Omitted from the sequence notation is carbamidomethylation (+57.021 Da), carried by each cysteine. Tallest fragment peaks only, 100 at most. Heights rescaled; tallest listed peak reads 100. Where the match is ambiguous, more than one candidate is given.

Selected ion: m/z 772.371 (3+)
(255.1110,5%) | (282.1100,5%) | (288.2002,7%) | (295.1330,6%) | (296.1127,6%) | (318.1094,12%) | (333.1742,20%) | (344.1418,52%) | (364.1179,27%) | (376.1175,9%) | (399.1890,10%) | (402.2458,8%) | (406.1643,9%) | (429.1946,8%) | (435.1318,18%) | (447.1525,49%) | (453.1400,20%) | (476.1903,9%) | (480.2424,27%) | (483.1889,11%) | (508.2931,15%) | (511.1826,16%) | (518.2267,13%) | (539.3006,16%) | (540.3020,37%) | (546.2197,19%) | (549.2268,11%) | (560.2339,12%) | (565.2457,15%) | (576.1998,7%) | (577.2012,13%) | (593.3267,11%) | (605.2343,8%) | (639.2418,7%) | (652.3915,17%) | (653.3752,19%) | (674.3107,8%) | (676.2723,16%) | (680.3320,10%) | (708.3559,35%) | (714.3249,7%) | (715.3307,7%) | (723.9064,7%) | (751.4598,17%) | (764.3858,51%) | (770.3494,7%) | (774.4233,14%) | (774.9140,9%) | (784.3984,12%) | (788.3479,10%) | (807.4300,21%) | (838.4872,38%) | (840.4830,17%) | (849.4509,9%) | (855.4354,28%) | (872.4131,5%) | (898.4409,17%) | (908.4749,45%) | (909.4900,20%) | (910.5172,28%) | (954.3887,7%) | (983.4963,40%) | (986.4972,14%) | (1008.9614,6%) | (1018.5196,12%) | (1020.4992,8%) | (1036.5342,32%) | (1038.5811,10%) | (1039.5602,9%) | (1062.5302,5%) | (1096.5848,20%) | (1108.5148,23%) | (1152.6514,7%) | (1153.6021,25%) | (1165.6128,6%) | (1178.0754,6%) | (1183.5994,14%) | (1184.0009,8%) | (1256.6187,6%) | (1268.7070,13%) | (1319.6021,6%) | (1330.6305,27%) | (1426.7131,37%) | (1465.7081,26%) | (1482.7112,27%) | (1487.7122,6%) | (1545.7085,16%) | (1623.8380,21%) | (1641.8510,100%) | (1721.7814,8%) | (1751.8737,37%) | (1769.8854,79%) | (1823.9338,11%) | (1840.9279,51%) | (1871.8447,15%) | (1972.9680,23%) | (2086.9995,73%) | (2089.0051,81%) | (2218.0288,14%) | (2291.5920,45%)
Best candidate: VEDMAELTCLN(deam)EASVLHNLR
Confidence in the match: tentative
Fragment assignments: 288.2002 y2, 402.2458 y3, 539.3006 y4, 652.3915 y5, 751.4598 y6, 838.4872 y7, 1038.5811 y9, 1153.6021 y10, 1426.7131 y12, 764.3858 y13^2+, 1769.8854 y15, 1840.9279 y16, 986.4972 y17^2+, 2086.9995 y18, 1108.5148 y19^2+, 344.1418 b3, 546.2197 b5, 788.3479 b7, 1623.8380 y14-17, 1751.8737 y15-18, 770.3494 b7-18, 518.2267 a5, 318.1094 internal DMA, 376.1175 internal EDM, 447.1525 internal EDMA

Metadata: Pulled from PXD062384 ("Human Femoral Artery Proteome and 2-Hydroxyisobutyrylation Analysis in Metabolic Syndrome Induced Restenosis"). Taxonomy: Homo sapiens. Proteolysis was carried out with trypsin. Tandem mass spectra were obtained on timsTOF Pro. Fragment peaks have been charge-reduced to 1+ wherever their charge could be determined.